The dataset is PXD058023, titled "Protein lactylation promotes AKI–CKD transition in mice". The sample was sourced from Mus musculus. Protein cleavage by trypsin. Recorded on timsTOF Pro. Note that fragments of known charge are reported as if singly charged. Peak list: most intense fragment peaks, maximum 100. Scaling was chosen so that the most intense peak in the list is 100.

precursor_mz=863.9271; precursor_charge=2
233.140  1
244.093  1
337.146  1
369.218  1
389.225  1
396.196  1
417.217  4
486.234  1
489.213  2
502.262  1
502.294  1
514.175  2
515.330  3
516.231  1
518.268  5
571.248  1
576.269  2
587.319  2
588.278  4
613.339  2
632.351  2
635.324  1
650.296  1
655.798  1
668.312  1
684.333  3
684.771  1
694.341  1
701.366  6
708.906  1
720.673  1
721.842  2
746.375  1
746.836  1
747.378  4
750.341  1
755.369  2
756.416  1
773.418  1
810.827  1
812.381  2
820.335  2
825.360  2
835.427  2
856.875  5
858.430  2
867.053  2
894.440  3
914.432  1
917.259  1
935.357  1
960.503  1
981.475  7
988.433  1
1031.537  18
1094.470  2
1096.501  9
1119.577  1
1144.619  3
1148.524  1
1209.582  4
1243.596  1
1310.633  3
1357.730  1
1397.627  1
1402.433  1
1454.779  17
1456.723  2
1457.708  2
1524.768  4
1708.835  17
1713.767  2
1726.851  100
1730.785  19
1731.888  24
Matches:
1. MAK(hib)TIDSFTQNQTR [weak]
Ions assigned: 747.378 = y6+, 894.440 = y7+ +F, 981.475 = y8+ +S, 1096.501 = y9+ +D, 1310.633 = y11+ +TI, 1524.768 = y12+ +K(hib), 417.217 = b3+ +MAK(hib), 518.268 = b4+ +T, 746.375 = b6+ +ID, 1209.582 = b10+, 613.339 = b5-H2O+, 389.225 = a3+, 1726.851 = parent+